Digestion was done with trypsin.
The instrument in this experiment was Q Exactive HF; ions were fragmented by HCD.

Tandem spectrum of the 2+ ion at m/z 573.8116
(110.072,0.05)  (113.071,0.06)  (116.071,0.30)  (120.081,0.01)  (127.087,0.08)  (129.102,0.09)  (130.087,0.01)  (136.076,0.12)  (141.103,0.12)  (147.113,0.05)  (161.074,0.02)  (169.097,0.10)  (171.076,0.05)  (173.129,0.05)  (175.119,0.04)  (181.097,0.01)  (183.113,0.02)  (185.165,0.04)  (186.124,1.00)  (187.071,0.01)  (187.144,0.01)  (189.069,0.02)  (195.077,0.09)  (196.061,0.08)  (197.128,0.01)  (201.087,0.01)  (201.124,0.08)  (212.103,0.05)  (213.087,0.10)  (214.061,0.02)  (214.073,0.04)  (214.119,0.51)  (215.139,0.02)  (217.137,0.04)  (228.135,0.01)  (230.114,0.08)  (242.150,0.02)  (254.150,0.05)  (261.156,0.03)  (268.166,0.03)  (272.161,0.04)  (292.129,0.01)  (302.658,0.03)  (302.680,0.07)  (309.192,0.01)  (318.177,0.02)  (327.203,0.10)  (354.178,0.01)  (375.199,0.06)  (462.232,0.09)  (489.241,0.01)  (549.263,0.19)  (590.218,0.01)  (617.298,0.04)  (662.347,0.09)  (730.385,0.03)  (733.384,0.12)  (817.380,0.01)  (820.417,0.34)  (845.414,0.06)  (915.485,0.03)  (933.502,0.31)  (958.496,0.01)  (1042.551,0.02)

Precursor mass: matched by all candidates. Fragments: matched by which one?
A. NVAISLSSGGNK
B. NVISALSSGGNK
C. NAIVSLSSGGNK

Which one? B, NVISALSSGGNK. The b and y ions that match come to 9 for A, 12 for B and 7 for C.

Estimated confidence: 99%
Fragment annotation:
- 129.102: y1-H2O+
- 130.087: y1-NH3+
- 147.113: y1+
- 173.129: internal-IS-CO
- 183.113: internal-IS-H2O
- 186.124: a2+
- 201.124: internal-IS
- 214.119: b2+
- 254.150: internal-ISA-H2O
- 261.156: y2+
- 272.161: internal-ISA
- 309.192: b3-H2O+
- 318.177: y3+
- 327.203: b3+
- 375.199: y4+
- 462.232: y5+
- 549.263: y6+
- 662.347: y7+
- 733.384: y8+
- 820.417: y9+
- 915.485: y10-H2O+
- 933.502: y10+